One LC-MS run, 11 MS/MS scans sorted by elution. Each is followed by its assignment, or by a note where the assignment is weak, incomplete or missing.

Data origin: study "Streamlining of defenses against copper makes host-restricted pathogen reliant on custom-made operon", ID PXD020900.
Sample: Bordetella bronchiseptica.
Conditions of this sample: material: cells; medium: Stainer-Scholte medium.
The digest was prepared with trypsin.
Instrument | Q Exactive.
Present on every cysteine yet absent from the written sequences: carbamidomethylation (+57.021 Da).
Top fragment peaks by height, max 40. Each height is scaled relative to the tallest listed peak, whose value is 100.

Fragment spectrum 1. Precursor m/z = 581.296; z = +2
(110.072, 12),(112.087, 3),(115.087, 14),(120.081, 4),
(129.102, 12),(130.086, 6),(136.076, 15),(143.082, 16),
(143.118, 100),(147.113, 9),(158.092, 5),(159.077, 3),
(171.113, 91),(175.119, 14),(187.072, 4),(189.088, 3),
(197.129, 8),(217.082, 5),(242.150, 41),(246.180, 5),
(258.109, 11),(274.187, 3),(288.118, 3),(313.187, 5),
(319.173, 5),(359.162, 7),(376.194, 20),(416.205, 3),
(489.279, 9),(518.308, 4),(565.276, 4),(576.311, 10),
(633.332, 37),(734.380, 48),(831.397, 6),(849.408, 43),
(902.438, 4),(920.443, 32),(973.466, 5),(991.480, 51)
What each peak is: y1 +R = 175.119 | y3 +GS = 319.173 | y4 +G = 376.194 | y5 +I = 489.279 | y6 +S = 576.311 | y7 +G = 633.332 | y8 +T = 734.380 | y9 +D = 849.408 | y10 +A = 920.443 | y11 +A = 991.480 | b2 +AV = 171.113 | b3 +A = 242.150 | b4 +A = 313.187 | y1-NH3 = 158.092 | y9-H2O = 831.397 | y9-H2O(2+) = 416.205 | y10-H2O = 902.438 | y11-H2O = 973.466 | a2 = 143.118 | int AA-CO = 115.087 | int AA = 143.082 | int TG = 159.077 | int AD = 187.072 | int DT-CO = 189.088 | int DT = 217.082 | int AAD = 258.109 | int ADT = 288.118 | imm(R-NH3) = 112.087
Top hit: AVAADTGSIGGSR
Posterior probability: 99%
Intensity explained: 87%

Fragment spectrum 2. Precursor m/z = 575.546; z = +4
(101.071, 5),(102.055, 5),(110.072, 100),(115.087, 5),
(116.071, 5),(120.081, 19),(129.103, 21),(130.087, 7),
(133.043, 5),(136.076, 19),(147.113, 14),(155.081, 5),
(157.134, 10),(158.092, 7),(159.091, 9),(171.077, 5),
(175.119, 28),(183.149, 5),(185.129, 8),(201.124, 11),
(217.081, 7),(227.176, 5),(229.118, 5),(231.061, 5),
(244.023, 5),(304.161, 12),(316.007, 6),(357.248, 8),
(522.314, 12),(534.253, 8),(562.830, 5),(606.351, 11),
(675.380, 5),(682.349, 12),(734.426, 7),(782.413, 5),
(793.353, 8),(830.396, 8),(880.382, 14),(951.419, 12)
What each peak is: y1 +R = 175.119 | y2 +E = 304.161 | y4 +TE = 534.253 | y6 +MQ = 793.353 | y7 +S = 880.382 | y8 +A = 951.419 | b9(2+) = 562.830 | b10(2+) +S = 606.351 | y1-NH3 = 158.092 | b6-NH3 = 734.426 | int VE-CO = 201.124 | int VE = 229.118 | imm(Q) = 101.071 | imm(E) = 102.055 | imm(H) = 110.072 | imm(Y) = 136.076
Top hit: LRRPVEIPYSHASMQTEER
Posterior probability: 90%
Intensity explained: 57%

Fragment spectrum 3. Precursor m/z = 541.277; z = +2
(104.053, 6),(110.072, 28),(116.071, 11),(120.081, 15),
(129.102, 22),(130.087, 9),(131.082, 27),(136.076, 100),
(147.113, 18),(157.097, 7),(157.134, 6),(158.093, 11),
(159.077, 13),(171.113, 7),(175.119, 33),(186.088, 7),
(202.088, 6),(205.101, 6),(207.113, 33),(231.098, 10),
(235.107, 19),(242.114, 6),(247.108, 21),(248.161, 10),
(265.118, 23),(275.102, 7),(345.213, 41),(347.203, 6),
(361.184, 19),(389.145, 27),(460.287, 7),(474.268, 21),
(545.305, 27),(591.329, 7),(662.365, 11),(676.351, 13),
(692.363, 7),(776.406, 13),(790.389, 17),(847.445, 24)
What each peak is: y1 +R = 175.119 | y3 +AT = 347.203 | y4 +L = 460.287 | y5 +M = 591.329 | y6 +A = 662.365 | y7 +N = 776.406 | y8 +A = 847.445 | b2 +YA = 235.107 | y1-NH3 = 158.093 | a2 = 207.113 | imm(M) = 104.053 | imm(Y) = 136.076
Top hit: YAANAMLATR
Posterior probability: 99%
Intensity explained: 38%

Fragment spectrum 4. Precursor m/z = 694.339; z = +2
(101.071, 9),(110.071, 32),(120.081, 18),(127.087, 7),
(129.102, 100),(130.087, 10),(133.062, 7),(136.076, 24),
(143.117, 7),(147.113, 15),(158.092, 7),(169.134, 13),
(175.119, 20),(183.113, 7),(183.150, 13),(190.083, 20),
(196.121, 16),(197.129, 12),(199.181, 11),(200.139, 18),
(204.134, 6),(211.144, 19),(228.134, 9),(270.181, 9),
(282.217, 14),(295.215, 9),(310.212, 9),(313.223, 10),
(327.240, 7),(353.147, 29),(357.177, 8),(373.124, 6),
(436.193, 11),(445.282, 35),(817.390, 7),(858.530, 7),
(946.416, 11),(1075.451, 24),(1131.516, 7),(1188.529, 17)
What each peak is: y1 +R = 175.119 | y7 = 946.416 | y8 +E = 1075.451 | y9 +L = 1188.529 | b2 +AK = 200.139 | b3 +L = 313.223 | y1-NH3 = 158.092 | b2-NH3 = 183.113 | b3-H2O = 295.215 | imm(F) = 120.081 | imm(Y) = 136.076
Top hit: AKLEEFCAYTR
Posterior probability: 90%
Intensity explained: 27%

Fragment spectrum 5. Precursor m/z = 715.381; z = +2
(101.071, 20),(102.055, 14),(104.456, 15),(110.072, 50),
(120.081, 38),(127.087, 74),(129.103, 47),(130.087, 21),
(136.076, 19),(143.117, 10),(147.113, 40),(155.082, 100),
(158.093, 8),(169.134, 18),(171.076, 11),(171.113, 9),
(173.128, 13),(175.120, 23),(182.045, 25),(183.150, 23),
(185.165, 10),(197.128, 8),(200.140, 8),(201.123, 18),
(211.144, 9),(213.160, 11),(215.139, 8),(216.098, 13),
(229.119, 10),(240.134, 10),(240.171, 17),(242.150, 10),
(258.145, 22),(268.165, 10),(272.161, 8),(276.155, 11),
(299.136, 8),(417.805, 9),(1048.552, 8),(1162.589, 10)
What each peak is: y1 +K = 147.113 | y2 +E = 276.155 | y9 = 1048.552 | y10 +N = 1162.589 | b2 +GP = 155.082 | b3 +I = 268.165 | y1-H2O = 129.103 | y1-NH3 = 130.087 | y2-H2O = 258.145 | a2 = 127.087 | a3 = 240.171 | imm(Q) = 101.071 | imm(E) = 102.055
Top hit: GPINTTQTDIIEK
Posterior probability: 90%
Intensity explained: 49%

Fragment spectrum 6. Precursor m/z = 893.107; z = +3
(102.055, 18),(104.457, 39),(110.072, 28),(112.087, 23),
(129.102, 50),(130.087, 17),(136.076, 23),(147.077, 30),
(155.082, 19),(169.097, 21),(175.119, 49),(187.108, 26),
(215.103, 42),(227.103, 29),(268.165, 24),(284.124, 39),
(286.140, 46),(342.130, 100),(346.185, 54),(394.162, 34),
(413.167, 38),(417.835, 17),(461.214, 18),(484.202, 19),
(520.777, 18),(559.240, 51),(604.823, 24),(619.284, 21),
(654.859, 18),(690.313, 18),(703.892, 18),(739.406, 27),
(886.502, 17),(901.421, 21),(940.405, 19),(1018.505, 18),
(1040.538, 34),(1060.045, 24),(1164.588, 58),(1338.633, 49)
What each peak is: y2 +AG = 147.077 | y6 = 559.240 | b10 = 1040.538 | b10(2+) = 520.777 | b12(2+) +PA = 604.823 | b14(2+) +VV = 703.892 | b15(2+) +A = 739.406 | b22(2+) = 1060.045 | b24-NH3(2+) = 1164.588 | int PAV = 268.165 | int PGE = 284.124 | int PED = 342.130 | int GEPE = 413.167 | int PEDAA = 484.202 | imm(E) = 102.055 | imm(R-NH3) = 112.087
Top hit: RKPSAAATQEPAVVAAETGPGEPEDAAG
Posterior probability: 60%
Next best: none of these (40%)

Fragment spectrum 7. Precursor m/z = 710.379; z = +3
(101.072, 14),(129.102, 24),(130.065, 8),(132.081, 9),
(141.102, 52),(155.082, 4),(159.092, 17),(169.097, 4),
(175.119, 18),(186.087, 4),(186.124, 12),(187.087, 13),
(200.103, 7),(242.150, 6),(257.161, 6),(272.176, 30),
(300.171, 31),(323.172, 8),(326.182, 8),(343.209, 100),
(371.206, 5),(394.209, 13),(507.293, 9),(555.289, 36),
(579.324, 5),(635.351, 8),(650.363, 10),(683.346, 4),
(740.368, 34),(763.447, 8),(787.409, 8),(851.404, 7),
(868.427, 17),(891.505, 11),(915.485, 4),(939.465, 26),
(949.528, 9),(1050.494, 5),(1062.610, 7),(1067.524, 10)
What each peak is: y1 +R = 175.119 | y3 +PA = 343.209 | y5 +PD = 555.289 | y6 +Q = 683.346 | y7 +G = 740.368 | y8 +Q = 868.427 | y9 +A = 939.465 | y10 +Q = 1067.524 | y16(2+) = 787.409 | y19(2+) +AGK = 915.485 | b2 +LW = 300.171 | b3 +A = 371.206 | b10 = 949.528 | b11 +L = 1062.610 | y3-NH3 = 326.182 | y8-NH3 = 851.404 | y10-NH3 = 1050.494 | a2 = 272.176 | int PA-CO = 141.102 | int PG = 155.082 | int PA = 169.097 | int QG = 186.087 | int GK = 186.124 | int QA = 200.103 | int LQ = 242.150 | int AGK = 257.161 | int PGPA = 323.172 | int PGPAA = 394.209 | int PGPAAL = 507.293 | imm(Q) = 101.072 | imm(W) = 159.092
Top hit: LWAGKPGPAALQAQGQPDPAR
Posterior probability: 99%
Intensity explained: 84%

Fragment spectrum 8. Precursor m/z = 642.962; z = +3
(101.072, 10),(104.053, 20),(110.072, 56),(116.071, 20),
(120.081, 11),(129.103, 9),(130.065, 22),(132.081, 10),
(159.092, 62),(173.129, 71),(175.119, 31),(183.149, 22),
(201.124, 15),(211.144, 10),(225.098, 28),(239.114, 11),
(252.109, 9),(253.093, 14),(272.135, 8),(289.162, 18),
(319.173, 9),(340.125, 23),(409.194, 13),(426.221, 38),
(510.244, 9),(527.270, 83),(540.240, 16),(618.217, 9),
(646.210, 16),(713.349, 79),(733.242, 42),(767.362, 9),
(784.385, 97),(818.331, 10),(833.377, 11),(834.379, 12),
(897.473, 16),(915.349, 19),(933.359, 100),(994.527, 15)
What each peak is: y1 +R = 175.119 | y2 +N = 289.162 | y3 +H = 426.221 | y4 +T = 527.270 | y5 +W = 713.349 | y6 +A = 784.385 | y7 +L = 897.473 | y8 +P = 994.527 | b2 +TV = 201.124 | b5 +SHD = 540.240 | b7 +YD = 818.331 | b8 +D = 933.359 | y2-NH3 = 272.135 | y3-NH3 = 409.194 | y4-NH3 = 510.244 | y6-NH3 = 767.362 | b8-H2O = 915.349 | a2 = 173.129 | int PL-CO = 183.149 | int PL = 211.144 | int SH = 225.098 | int TH = 239.114 | int HN = 252.109 | int HD = 253.093 | int SHD = 340.125 | imm(H) = 110.072 | imm(W) = 159.092
Top hit: TVSHDYDDPLAWTHNR
Posterior probability: 99%
Intensity explained: 81%

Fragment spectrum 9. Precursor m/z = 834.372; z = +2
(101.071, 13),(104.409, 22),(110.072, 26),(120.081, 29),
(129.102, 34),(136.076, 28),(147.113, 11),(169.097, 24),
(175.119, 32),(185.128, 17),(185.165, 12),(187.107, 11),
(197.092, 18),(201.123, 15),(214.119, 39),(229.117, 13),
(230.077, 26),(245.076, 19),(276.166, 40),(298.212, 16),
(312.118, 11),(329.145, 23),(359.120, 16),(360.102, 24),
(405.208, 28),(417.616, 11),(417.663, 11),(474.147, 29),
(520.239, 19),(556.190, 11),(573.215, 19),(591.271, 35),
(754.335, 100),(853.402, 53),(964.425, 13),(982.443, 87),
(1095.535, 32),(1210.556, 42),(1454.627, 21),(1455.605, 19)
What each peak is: y1 +R = 175.119 | y2 +T = 276.166 | y3 +E = 405.208 | y4 +D = 520.239 | y5 +A = 591.271 | y6 +Y = 754.335 | y7 +V = 853.402 | y8 +E = 982.443 | y9 +I = 1095.535 | y10 +D = 1210.556 | y12 +DE = 1454.627 | b2 +VN = 214.119 | b3 +D = 329.145 | b5 +ED = 573.215 | b2-NH3 = 197.092 | b3-NH3 = 312.118 | b5-NH3 = 556.190 | int DI-CO = 201.123 | int DI = 229.117 | int ND = 230.077 | int DE = 245.076 | int NDE = 359.120 | int DED = 360.102 | int NDED = 474.147 | imm(Y) = 136.076
Top hit: VNDEDIEVYADETR
Posterior probability: 99%
Intensity explained: 74%

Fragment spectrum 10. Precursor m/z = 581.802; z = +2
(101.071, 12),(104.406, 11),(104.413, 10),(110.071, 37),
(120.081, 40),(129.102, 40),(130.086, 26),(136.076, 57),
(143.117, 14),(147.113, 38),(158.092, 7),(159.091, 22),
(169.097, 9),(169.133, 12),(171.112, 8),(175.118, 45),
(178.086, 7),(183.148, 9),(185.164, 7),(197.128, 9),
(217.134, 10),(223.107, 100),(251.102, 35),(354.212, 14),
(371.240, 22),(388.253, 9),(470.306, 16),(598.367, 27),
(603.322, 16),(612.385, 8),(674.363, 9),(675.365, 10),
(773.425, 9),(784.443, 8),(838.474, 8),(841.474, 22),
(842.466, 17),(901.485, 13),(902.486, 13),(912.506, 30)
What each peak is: y1 +R = 175.118 | y3 +PV = 371.240 | y4 +V = 470.306 | y5 +Q = 598.367 | y6 +W = 784.443 | y7 +G = 841.474 | y8 +A = 912.506 | b2 +SY = 251.102 | y1-NH3 = 158.092 | y3-NH3 = 354.212 | a2 = 223.107 | int VP-CO = 169.133 | int VP = 197.128 | imm(Q) = 101.071 | imm(Y) = 136.076 | imm(W) = 159.091
Top hit: SYAGWQVPVR
Posterior probability: 99%
Intensity explained: 54%
Likely co-fragmented peptide: RALFDAVAGLK, charge 2, m/z 580.84; its peaks: y1 = 147.113 | y4 = 388.253 | b5 = 603.322 | b6 = 674.363 | b7 = 773.425 | b9 = 901.485

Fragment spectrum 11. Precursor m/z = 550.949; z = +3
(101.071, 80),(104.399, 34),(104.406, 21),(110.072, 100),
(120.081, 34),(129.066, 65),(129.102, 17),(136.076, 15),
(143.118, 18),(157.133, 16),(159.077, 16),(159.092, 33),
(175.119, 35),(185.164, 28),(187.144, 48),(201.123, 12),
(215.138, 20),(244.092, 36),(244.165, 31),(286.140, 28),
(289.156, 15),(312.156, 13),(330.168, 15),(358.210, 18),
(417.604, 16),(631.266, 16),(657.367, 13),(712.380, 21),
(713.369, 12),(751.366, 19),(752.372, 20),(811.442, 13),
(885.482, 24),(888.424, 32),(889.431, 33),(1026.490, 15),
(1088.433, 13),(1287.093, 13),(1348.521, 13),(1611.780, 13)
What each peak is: y1 +R = 175.119 | y5 = 751.366 | y6 +H = 888.424 | b2 +GA = 129.066 | b3 +D = 244.092 | a2 = 101.071 | int DAV = 286.140 | imm(H) = 110.072 | imm(F) = 120.081 | imm(W) = 159.092 | y6 13C = 889.431
Top hit: GADAVLVHHGWFWR
Posterior probability: 90%
Intensity explained: 48%